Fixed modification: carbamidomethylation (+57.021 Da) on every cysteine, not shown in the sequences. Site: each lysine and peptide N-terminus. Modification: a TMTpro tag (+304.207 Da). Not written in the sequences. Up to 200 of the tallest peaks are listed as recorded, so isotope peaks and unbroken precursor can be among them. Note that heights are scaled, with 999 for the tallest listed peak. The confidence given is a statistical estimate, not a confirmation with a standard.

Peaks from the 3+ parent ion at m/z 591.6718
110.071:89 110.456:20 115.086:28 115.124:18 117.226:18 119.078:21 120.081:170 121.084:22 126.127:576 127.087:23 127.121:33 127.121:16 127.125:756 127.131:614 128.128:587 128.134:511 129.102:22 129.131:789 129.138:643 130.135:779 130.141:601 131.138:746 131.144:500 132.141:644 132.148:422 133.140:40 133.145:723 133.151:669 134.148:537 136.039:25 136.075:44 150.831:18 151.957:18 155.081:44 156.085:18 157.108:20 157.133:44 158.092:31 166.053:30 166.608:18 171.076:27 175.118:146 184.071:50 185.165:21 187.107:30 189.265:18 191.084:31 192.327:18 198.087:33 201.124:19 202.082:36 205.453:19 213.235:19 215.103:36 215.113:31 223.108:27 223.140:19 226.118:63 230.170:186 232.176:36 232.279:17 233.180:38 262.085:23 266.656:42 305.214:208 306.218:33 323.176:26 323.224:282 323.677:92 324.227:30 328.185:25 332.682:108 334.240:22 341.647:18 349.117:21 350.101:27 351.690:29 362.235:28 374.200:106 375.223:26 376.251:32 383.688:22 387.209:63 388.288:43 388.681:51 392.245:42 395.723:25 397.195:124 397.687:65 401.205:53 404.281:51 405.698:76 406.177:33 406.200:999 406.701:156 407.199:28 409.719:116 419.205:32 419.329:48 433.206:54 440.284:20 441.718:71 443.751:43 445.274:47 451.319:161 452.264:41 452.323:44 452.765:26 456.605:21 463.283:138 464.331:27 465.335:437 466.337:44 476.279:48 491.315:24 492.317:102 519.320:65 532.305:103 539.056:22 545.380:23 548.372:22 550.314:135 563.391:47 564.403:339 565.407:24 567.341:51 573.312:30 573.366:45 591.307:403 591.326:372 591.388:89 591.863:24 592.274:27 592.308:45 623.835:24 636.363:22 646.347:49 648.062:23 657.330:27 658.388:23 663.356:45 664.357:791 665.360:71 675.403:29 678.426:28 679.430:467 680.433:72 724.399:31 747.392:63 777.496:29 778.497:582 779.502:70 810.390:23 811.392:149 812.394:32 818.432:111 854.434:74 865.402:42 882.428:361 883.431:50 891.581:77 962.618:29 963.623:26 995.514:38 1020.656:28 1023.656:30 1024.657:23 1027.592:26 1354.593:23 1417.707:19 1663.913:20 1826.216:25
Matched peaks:
451.319  y(1)
679.430  y(3)
778.497  y(4)
891.581  y(5)
962.618  y(6)
392.245  b(1)
811.392  b(5)
882.428  b(6)
995.514  b(7)
865.402  b(6)-NH3
854.434  a(6)
328.185  internal-VEV
305.214  tag ion
126.127  reporter
127.121  reporter
127.121  reporter
127.125  reporter
127.131  reporter
128.128  reporter
128.134  reporter
129.131  reporter
129.138  reporter
130.135  reporter
130.141  reporter
131.138  reporter
131.144  reporter
132.141  reporter
132.148  reporter
133.140  reporter
133.145  reporter
133.151  reporter
134.148  reporter
306.218  tag ion iso1
452.323  y(1) iso1
680.433  y(3) iso1
779.502  y(4) iso1
812.394  b(5) iso1
883.431  b(6) iso1
963.623  y(6) iso1
What it could be:
1. SSSNMAIVEVK (0.99)
Modifications: only the fixed ones | Elemental formula: C64[13C]14H135N15[15N]4O24S | Matched intensity: 58% | Bond coverage: 6 of 10 | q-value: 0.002 | Source protein: Alpha-2-macroglobulin-like protein 1 (A2ML1, A8K2U0) | Location: 1360-1370

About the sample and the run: Sample origin: Homo sapiens. The protease here was trypsin. Precursors were fragmented using HCD; instrument: Orbitrap Exploris 480.